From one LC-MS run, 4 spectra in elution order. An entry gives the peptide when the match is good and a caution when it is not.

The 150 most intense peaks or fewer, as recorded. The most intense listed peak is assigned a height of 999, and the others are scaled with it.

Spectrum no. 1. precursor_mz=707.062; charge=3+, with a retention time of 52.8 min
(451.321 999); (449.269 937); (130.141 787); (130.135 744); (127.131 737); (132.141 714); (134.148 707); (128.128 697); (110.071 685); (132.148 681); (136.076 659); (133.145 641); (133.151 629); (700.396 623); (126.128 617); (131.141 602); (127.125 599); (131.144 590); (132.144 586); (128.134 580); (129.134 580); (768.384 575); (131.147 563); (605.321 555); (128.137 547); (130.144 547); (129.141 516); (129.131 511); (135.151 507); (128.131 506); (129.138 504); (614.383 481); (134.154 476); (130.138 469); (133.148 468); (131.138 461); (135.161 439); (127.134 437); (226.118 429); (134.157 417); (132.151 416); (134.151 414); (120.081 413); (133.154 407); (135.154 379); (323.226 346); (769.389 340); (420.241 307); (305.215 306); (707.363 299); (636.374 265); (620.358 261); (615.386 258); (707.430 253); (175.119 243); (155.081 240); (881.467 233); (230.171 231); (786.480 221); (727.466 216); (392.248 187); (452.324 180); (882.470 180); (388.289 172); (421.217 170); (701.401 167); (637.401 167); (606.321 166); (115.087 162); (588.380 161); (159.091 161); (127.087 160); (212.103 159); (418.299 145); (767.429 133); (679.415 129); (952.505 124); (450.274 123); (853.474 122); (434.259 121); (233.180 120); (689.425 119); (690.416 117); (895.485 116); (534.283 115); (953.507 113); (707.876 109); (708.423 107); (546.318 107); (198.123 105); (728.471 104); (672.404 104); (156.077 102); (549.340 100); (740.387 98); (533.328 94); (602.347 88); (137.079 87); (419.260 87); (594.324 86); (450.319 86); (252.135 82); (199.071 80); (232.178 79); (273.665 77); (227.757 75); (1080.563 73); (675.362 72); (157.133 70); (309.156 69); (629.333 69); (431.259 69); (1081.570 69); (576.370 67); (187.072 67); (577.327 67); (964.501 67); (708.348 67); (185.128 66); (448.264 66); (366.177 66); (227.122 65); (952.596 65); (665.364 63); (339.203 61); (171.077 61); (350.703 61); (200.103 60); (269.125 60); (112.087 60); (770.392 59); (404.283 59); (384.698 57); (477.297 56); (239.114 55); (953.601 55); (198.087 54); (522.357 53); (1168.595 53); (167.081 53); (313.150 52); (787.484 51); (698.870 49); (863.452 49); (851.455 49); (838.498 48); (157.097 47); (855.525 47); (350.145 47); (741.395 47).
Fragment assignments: 451.321 y1 +K(tmtpro) | 614.383 y2 +Y | 727.466 y3 +L | 855.525 y4 +Q | 420.241 b1 +(tmtpro)-N(deam) | 534.283 b2 +N | 605.321 b3 +A | 768.384 b4 +Y | 881.467 b5 +L | 952.505 b6 +A | 1080.563 b7 +Q | 838.498 y4-NH3 | 863.452 b5-H2O | 392.248 a1 | 577.327 a3 | 740.387 a4 | 853.474 a5 | 313.150 int QSP | 339.203 int PQL | 136.076 imm. Y | 305.215 whole tag | 126.128 tag reporter | 127.125 tag reporter | 127.131 tag reporter | 127.134 tag reporter | 128.128 tag reporter | 128.131 tag reporter | 128.134 tag reporter | 128.137 tag reporter | 129.131 tag reporter | 129.134 tag reporter | 129.138 tag reporter | 129.141 tag reporter | 130.135 tag reporter | 130.138 tag reporter | 130.141 tag reporter | 130.144 tag reporter | 131.138 tag reporter | 131.141 tag reporter | 131.144 tag reporter | 131.147 tag reporter | 132.141 tag reporter | 132.144 tag reporter | 132.148 tag reporter | 132.151 tag reporter | 133.145 tag reporter | 133.148 tag reporter | 133.151 tag reporter | 133.154 tag reporter | 134.148 tag reporter | 134.151 tag reporter | 134.154 tag reporter | 134.157 tag reporter | 135.151 tag reporter | 135.154 tag reporter | 135.161 tag reporter | 137.079 imm. Y iso1 | 452.324 y1 iso1 | 606.321 b3 iso1 | 615.386 y2 iso1 | 728.471 y3 iso1 | 741.395 a4 iso1 | 769.389 b4 iso1 | 770.392 b4 iso2 | 882.470 b5 iso1 | 953.507 b6 iso1 | 1081.570 b7 iso1
Top hit: (tmtpro)-N(deam)NAYLAQSPQLYK(tmtpro)
Certainty: 90%
Close rivals: (tmtpro)-NN(deam)AYLAQSPQLYK(tmtpro) 5%
Chemical formula: C84[13C]14H153N19[15N]4O28
Intensity explained: 69%

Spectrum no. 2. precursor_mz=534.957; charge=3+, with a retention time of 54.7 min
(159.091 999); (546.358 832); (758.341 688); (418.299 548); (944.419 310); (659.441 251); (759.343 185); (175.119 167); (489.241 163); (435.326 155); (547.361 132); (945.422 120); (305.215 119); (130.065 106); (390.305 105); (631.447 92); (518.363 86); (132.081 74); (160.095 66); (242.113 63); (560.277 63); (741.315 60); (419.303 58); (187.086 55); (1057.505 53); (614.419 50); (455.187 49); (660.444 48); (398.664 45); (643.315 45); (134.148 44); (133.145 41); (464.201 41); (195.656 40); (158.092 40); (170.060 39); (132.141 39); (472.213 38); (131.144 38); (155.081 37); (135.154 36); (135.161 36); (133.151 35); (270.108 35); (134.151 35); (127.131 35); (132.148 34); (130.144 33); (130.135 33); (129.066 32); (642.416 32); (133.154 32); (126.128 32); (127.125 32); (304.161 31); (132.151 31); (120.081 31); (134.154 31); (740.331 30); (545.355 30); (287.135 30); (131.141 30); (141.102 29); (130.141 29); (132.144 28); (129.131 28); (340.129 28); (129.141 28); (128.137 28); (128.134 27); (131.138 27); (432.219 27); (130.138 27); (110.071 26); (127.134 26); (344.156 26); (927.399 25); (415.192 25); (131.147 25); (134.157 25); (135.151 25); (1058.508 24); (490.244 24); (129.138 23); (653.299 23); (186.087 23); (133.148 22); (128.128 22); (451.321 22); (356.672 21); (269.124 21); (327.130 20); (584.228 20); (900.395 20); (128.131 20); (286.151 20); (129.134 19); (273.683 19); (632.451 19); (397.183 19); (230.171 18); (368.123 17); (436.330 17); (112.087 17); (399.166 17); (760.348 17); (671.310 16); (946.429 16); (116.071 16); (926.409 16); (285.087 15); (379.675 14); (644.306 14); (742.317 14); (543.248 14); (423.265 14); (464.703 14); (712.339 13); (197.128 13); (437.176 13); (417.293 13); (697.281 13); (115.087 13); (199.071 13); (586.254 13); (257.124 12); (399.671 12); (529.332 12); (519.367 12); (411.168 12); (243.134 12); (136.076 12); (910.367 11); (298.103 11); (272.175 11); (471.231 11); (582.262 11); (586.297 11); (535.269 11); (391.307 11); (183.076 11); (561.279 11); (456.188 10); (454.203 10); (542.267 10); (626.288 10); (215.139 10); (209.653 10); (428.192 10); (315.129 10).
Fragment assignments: 175.119 y1 +R | 304.161 y2 +E | 432.219 y3 +Q | 489.241 y4 +G | 560.277 y5 +A | 643.315 y6 +T(-h2o) | 758.341 y7 +D | 379.675 y7++ | 944.419 y8 +W | 1057.505 y9 +I | 418.299 b1 +(tmtpro)-L | 546.358 b2 +Q | 659.441 b3 +I | 158.092 y1-NH3 | 286.151 y2-H2O | 287.135 y2-NH3 | 415.192 y3-NH3 | 471.231 y4-H2O | 472.213 y4-NH3 | 542.267 y5-H2O | 543.248 y5-NH3 | 626.288 y6-NH3 | 740.331 y7-H2O | 741.315 y7-NH3 | 926.409 y8-H2O | 927.399 y8-NH3 | 464.201 y8-NH3++ | 529.332 b2-NH3 | 642.416 b3-NH3 | 390.305 a1 | 518.363 a2 | 631.447 a3 | 129.066 int AG | 155.081 int T(-h2o)A | 186.087 int GQ | 199.071 int DT(-h2o) | 257.124 int AGQ | 270.108 int DT(-h2o)A | 315.129 int GQE | 327.130 int DT(-h2o)AG | 456.188 int WDT(-h2o)A | 112.087 imm. R-NH3 | 159.091 imm. W | 305.215 whole tag | 126.128 tag reporter | 127.125 tag reporter | 127.131 tag reporter | 127.134 tag reporter | 128.128 tag reporter | 128.131 tag reporter | 128.134 tag reporter | 128.137 tag reporter | 129.131 tag reporter | 129.134 tag reporter | 129.138 tag reporter | 129.141 tag reporter | 130.135 tag reporter | 130.138 tag reporter | 130.141 tag reporter | 130.144 tag reporter | 131.138 tag reporter | 131.141 tag reporter | 131.144 tag reporter | 131.147 tag reporter | 132.141 tag reporter | 132.144 tag reporter | 132.148 tag reporter | 132.151 tag reporter | 133.145 tag reporter | 133.148 tag reporter | 133.151 tag reporter | 133.154 tag reporter | 134.148 tag reporter | 134.151 tag reporter | 134.154 tag reporter | 134.157 tag reporter | 135.151 tag reporter | 135.154 tag reporter | 135.161 tag reporter | 160.095 imm. W iso1 | 391.307 a1 iso1 | 419.303 b1 iso1 | 464.703 y8-NH3++ iso1 | 490.244 y4 iso1 | 519.367 a2 iso1 | 547.361 b2 iso1 | 561.279 y5 iso1 | 632.451 a3 iso1 | 660.444 b3 iso1 | 742.317 y7-NH3 iso1 | 759.343 y7 iso1 | 760.348 y7 iso2 | 945.422 y8 iso1 | 946.429 y8 iso2 | 1058.508 y9 iso1
Top hit: (tmtpro)-LQIWDT(-h2o)AGQER
Certainty: 80%
Close rivals: another sequence or form 20%

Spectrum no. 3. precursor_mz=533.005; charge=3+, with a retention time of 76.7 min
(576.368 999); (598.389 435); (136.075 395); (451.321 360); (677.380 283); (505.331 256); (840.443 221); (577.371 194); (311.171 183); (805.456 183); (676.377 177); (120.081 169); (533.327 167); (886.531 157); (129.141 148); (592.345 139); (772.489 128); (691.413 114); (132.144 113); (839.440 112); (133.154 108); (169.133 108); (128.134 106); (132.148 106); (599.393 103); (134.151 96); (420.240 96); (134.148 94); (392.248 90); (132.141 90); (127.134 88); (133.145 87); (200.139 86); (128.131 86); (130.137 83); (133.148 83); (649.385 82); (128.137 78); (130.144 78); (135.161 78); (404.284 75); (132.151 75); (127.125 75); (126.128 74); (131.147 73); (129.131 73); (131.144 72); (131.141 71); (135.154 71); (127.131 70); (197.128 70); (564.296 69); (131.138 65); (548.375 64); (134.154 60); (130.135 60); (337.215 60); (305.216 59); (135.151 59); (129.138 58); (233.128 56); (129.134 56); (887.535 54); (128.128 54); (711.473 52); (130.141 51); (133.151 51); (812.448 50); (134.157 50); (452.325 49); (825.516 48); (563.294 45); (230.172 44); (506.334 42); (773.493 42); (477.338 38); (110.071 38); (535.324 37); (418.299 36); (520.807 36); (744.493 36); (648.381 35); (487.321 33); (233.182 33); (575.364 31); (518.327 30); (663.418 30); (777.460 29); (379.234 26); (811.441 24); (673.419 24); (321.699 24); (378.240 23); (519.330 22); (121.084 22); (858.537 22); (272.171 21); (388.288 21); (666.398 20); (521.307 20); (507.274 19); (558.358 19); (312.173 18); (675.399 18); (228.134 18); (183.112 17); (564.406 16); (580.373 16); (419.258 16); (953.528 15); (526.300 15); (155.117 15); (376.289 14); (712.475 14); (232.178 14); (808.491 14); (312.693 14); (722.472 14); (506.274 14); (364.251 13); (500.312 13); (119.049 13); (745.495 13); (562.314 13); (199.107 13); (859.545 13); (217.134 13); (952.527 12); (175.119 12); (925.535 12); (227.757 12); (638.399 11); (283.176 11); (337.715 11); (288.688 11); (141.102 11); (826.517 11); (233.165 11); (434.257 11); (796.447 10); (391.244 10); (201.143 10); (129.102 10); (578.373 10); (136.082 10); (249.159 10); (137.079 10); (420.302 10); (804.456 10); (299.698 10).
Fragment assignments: 451.321 y1 +K(tmtpro) | 598.389 y2 +F | 299.698 y2++ | 711.473 y3 +I | 825.516 y4 +N | 392.248 b1 +(tmtpro)-S | 505.331 b2 +L | 576.368 b3 +A | 673.419 b4 +P | 772.489 b5 +V | 886.531 b6 +N | 808.491 y4-NH3 | 487.321 b2-H2O | 558.358 b3-H2O | 364.251 a1 | 477.338 a2 | 548.375 a3 | 744.493 a5 | 858.537 a6 | 169.133 int PV-CO | 197.128 int PV | 200.139 int NI-CO | 228.134 int NI | 311.171 int PVN | 120.081 imm. F | 305.216 whole tag | 126.128 tag reporter | 127.125 tag reporter | 127.131 tag reporter | 127.134 tag reporter | 128.128 tag reporter | 128.131 tag reporter | 128.134 tag reporter | 128.137 tag reporter | 129.131 tag reporter | 129.134 tag reporter | 129.138 tag reporter | 129.141 tag reporter | 130.135 tag reporter | 130.137 tag reporter | 130.141 tag reporter | 130.144 tag reporter | 131.138 tag reporter | 131.141 tag reporter | 131.144 tag reporter | 131.147 tag reporter | 132.141 tag reporter | 132.144 tag reporter | 132.148 tag reporter | 132.151 tag reporter | 133.145 tag reporter | 133.148 tag reporter | 133.151 tag reporter | 133.154 tag reporter | 134.148 tag reporter | 134.151 tag reporter | 134.154 tag reporter | 134.157 tag reporter | 135.151 tag reporter | 135.154 tag reporter | 135.161 tag reporter | 121.084 imm. F iso1 | 201.143 int NI-CO iso1 | 312.173 int PVN iso1 | 452.325 y1 iso1 | 506.334 b2 iso1 | 577.371 b3 iso1 | 578.373 b3 iso2 | 599.393 y2 iso1 | 712.475 y3 iso1 | 745.495 a5 iso1 | 773.493 b5 iso1 | 826.517 y4 iso1 | 859.545 a6 iso1 | 887.535 b6 iso1
Top hit: (tmtpro)-SLAPVNIFK(tmtpro)
Certainty: 99%
Chemical formula: C63[13C]14H127N13[15N]4O18
Intensity explained: 67%

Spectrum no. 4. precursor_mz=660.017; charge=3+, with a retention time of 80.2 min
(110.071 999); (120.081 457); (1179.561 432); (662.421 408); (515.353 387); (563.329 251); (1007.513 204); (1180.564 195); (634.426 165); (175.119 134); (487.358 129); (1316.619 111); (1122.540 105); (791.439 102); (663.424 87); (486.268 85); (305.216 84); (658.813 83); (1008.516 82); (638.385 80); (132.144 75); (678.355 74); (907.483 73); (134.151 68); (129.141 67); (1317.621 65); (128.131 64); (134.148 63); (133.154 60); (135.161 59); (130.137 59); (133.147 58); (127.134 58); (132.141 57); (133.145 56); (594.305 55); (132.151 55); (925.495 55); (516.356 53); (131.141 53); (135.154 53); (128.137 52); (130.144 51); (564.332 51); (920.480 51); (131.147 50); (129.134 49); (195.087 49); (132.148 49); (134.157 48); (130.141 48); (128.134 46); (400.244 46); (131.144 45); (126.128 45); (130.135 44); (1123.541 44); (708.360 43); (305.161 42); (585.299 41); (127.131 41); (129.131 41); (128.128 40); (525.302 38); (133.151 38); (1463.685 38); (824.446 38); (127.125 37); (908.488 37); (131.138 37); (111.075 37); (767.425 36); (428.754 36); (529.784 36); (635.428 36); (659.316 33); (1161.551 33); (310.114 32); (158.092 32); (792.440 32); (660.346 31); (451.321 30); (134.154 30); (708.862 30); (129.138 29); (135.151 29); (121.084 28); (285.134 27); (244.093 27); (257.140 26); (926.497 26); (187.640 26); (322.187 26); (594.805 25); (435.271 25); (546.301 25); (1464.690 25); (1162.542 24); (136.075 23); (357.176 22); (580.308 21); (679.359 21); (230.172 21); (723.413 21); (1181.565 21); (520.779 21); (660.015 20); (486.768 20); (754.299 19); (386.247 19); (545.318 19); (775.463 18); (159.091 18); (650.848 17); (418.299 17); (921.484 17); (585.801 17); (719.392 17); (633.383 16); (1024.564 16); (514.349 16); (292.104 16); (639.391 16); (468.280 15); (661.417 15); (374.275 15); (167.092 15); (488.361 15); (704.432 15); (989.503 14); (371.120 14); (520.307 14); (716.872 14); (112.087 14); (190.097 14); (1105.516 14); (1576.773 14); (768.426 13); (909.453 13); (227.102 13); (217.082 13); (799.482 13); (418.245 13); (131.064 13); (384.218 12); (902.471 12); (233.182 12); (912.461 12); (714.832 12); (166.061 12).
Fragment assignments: 175.119 y1 +R | 322.187 y2 +F | 435.271 y3 +L | 563.329 y4 +Q | 678.355 y5 +D | 791.439 y6 +I | 920.480 y7 +E | 1007.513 y8 +S | 1122.540 y9 +D | 1179.561 y10 +G | 1316.619 y11 +H | 1463.685 y12 +F | 1576.773 y13 +L | 515.353 b2 +(tmtpro)-PL | 662.421 b3 +F | 799.482 b4 +H | 400.244 b4++ | 428.754 b5++ +G | 486.268 b6++ +D | 529.784 b7++ +S | 594.305 b8++ +E | 650.848 b9++ +I | 708.360 b10++ +D | 902.471 b13++ +QLF | 158.092 y1-NH3 | 305.161 y2-NH3 | 418.245 y3-NH3 | 545.318 y4-H2O | 546.301 y4-NH3 | 989.503 y8-H2O | 1105.516 y9-NH3 | 1161.551 y10-H2O | 520.779 b7-H2O++ | 585.299 b8-H2O++ | 374.275 a1 | 487.358 a2 | 634.426 a3 | 660.015 prec+++ | 167.092 int HG-CO | 195.087 int HG | 217.082 int SE | 244.093 int DQ | 257.140 int FH-CO | 285.134 int FH | 310.114 int HGD | 357.176 int IDQ | 110.071 imm. H | 112.087 imm. R-NH3 | 120.081 imm. F | 305.216 whole tag | 126.128 tag reporter | 127.125 tag reporter | 127.131 tag reporter | 127.134 tag reporter | 128.128 tag reporter | 128.131 tag reporter | 128.134 tag reporter | 128.137 tag reporter | 129.131 tag reporter | 129.134 tag reporter | 129.138 tag reporter | 129.141 tag reporter | 130.135 tag reporter | 130.137 tag reporter | 130.141 tag reporter | 130.144 tag reporter | 131.138 tag reporter | 131.141 tag reporter | 131.144 tag reporter | 131.147 tag reporter | 132.141 tag reporter | 132.144 tag reporter | 132.148 tag reporter | 132.151 tag reporter | 133.145 tag reporter | 133.147 tag reporter | 133.151 tag reporter | 133.154 tag reporter | 134.148 tag reporter | 134.151 tag reporter | 134.154 tag reporter | 134.157 tag reporter | 135.151 tag reporter | 135.154 tag reporter | 135.161 tag reporter | 111.075 imm. H iso1 | 121.084 imm. F iso1 | 486.768 b6++ iso1 | 488.361 a2 iso1 | 516.356 b2 iso1 | 564.332 y4 iso1 | 585.801 b8-H2O++ iso1 | 594.805 b8++ iso1 | 635.428 a3 iso1 | 660.346 prec+++ iso1 | 663.424 b3 iso1 | 679.359 y5 iso1 | 708.862 b10++ iso1 | 792.440 y6 iso1 | 921.484 y7 iso1 | 1008.516 y8 iso1 | 1123.541 y9 iso1 | 1180.564 y10 iso1 | 1181.565 y10 iso2 | 1317.621 y11 iso1 | 1464.690 y12 iso1
Top hit: (tmtpro)-PLFHGDSEIDQLFR
Certainty: 99%
Chemical formula: C84[13C]7H137N21[15N]2O26
Intensity explained: 88%

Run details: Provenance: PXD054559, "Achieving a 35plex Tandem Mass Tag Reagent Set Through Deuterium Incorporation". Derived from Homo sapiens. Sample conditions: material: cells. The peptides come from proteins digested with trypsin. Spectra were acquired by HCD fragmentation.